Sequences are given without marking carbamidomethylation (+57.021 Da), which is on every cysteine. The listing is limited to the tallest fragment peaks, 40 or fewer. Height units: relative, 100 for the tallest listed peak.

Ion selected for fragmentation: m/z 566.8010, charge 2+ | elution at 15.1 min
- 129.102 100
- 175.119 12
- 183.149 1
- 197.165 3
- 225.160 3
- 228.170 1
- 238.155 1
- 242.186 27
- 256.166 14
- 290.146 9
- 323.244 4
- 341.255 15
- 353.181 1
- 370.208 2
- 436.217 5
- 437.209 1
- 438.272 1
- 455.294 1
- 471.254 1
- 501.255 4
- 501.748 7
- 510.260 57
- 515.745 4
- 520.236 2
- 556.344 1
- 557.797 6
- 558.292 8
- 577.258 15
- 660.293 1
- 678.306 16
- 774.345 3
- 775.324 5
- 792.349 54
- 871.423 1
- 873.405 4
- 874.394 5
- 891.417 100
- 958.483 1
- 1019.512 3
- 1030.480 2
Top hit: IKVNTGTEDR (confident, 99%)
Mods: none; Formula: C46H81N15O18; Precursor error: -0.8 ppm; Explained intensity: 73%; Bonds covered: 8 of 9; Measured neutral mass: 1131.587 Da; Order taken from the database: T7-E8
Annotated peaks: y1 175.12, y2 290.15, y4 520.24, y5 577.26, y6 678.31, y7 792.35, y8 891.42, y9 1019.51, y9(2+) 510.26, b2 242.19, b3 341.26, b4 455.29, b5 556.34, b9 958.48, y6-H2O 660.29, y7-H2O 774.35, y7-NH3 775.32, y8-H2O 873.41, y8-NH3 874.39, y8-H2O(2+) 437.21, y9-H2O(2+) 501.26, y9-NH3(2+) 501.75, b2-NH3 225.16, b3-H2O 323.24, b4-NH3 438.27, p-H2O(2+) 557.80, p-NH3(2+) 558.29, internal KV 228.17

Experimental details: Sample conditions: run type: standard. Fragmentation: HCD. The sample consists of synthetic peptides.